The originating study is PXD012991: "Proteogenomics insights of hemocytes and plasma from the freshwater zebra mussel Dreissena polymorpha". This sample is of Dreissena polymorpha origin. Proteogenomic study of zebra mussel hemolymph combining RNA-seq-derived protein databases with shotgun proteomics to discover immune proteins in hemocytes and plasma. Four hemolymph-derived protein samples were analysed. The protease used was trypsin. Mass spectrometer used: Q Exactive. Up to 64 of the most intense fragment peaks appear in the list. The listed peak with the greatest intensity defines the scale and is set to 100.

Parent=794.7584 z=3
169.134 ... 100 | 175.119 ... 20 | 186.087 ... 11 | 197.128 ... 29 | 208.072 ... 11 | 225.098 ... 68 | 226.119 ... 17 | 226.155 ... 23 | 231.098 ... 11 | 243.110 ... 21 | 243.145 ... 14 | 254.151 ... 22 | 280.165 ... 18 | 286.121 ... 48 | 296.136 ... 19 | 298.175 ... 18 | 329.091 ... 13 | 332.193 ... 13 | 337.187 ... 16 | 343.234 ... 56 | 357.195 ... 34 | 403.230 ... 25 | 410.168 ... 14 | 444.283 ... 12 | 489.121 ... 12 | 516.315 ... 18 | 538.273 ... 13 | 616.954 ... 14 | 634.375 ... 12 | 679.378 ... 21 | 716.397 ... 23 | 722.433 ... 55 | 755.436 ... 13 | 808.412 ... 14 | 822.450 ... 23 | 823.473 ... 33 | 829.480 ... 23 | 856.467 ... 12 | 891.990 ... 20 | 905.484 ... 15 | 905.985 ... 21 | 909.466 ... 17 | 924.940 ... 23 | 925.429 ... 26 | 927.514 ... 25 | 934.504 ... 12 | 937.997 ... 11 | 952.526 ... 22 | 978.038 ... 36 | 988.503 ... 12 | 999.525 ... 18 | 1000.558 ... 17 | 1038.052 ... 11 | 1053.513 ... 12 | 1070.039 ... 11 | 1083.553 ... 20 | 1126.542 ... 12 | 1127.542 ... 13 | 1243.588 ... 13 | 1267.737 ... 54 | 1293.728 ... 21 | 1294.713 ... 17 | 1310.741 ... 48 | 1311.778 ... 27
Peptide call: no reliable match